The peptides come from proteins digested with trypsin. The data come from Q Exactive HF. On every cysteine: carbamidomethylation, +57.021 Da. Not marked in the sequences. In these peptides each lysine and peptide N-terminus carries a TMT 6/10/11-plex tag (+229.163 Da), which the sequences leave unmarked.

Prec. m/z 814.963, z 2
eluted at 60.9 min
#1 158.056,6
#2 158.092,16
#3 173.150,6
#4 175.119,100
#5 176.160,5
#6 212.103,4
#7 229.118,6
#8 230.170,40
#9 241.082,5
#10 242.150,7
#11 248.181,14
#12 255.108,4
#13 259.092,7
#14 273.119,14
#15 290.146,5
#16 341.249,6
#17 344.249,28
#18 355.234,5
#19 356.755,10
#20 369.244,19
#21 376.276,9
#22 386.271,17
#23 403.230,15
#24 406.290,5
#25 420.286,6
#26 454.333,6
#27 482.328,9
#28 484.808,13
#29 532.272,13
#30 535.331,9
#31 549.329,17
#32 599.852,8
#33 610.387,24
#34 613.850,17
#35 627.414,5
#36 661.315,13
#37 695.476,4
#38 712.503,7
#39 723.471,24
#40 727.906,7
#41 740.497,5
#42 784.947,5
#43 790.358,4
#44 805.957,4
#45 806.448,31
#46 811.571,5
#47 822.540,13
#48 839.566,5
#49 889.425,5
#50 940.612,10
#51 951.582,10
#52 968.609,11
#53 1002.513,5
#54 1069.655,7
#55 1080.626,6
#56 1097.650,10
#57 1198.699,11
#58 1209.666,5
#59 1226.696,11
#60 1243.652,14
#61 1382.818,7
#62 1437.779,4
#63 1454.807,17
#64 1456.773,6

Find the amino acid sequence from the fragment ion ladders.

The precursor sits at m/z 814.963 with charge 2+, so the neutral mass is 1627.911 Da.

y ladder from the C-terminus, baseline water + proton = 19.018:
y1 175.119: +156.101 = R
y2 290.146: +115.027 = D
y3 403.230: +113.084 = L/I
y4 532.272: +129.042 = E
y5 661.315: +129.043 = E
y6 790.358: +129.043 = E
y7 889.425: +99.067 = V
y8 1002.513: +113.088 = L/I
y10 1243.652: +241.139 = a gap, perhaps L/I + Q
From the final y ion to the full peptide (MH+): 385.27 = R with the terminal +229.16

b series, read from the N-terminus, starting from a proton (1.007):
b1 386.271: +385.264 = R with the terminal +229.16
b3 627.414: +241.143 = a gap, perhaps L/I + Q
b4 740.497: +113.083 = L/I
b5 839.566: +99.069 = V
b6 968.609: +129.043 = E
b7 1097.650: +129.041 = E
b8 1226.696: +129.046 = E
b10 1454.807: +228.111 = a gap, perhaps D + L/I, or E + V, or M + P
Difference between MH+ less water and the last b ion: 156.10 = R

What the steps support is R(241.143 Da)LVEEELDR; they leave the rest open. L stands for leucine or isoleucine, which have the same mass.

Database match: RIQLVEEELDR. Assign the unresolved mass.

241.143 = IQ (calculated 241.143)
Whole peptide: calculated 1627.910 Da, measured 1627.911.

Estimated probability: 0.99
Peak annotations:
y_1	175.119
tag ion	230.170
precursor-NH3++	806.448
b_4-NH3	723.471
b_3-NH3	610.387
b_7++	549.329
b_1	386.271
b_10	1454.807
b_8++	613.850
y_1-NH3	158.092
y_3	403.230
y_2-NH3	273.119
y_10	1243.652
b_5-NH3	822.540
y_5	661.315
b_6++	484.808
y_4	532.272
a_8	1198.699
b_6	968.609
b_8	1226.696
a_6	940.612
b_6-NH3	951.582
b_7	1097.650
b_2-NH3	482.328
internal EE	259.092
a_4	712.503
internal IQ	242.150
a_7	1069.655
b_10++	727.906
b_7-NH3	1080.626
internal VE	229.118
b_5++	420.286
b_5	839.566
internal IQL	355.234
y_8	1002.513
internal EE-H2O	241.082
b_8-NH3	1209.666
a_5	811.571
b_4	740.497
y_2	290.146
y_7	889.425
b_3	627.414
precursor-H2O++	805.957
b_10-NH3	1437.779
y_6	790.358